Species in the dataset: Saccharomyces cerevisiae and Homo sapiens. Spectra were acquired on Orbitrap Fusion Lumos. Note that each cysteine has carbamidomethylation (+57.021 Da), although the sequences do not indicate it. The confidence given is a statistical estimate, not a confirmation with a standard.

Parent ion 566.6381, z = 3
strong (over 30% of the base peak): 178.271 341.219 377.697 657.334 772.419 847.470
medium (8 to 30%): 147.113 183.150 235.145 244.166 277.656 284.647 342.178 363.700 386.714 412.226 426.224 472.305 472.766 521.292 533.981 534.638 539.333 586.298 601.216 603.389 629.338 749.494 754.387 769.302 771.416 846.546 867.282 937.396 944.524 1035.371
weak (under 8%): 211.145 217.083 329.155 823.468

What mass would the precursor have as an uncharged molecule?
1696.892 Da, calculated as (m/z − 1.00728) × 3.

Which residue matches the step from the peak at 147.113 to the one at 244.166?
The residue matching the gap of 97.053 is proline (P), residue mass 97.053.

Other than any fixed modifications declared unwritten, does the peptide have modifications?
Yes, this peptide carries phosphorylation on T13.

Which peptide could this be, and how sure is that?
  RGDKEAPPPVLLT[Phospho]PK, probability 99%

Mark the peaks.
y1	147.113
y2	244.166
b5-H2O++	284.647
b3	329.155
b7++	377.697
b8++	426.224
y9-H3PO4++	472.305
y8++	472.766
y9++	521.292
parent-H3PO4+++	533.981
b5	586.298
a6	629.338
b6	657.334
y7-H3PO4	749.494
b7	754.387
y8-H3PO4	846.546
y7	847.470
y8	944.524

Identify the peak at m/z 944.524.
Ion y8 is the peak at m/z 944.524: the last 8 residues (PPVLLTPK), charge 1+.

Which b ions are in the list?
b3, b5, b6, b7 and b8.

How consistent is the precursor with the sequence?
The calculated value is m/z 566.6377, and the resulting error is +0.7 ppm.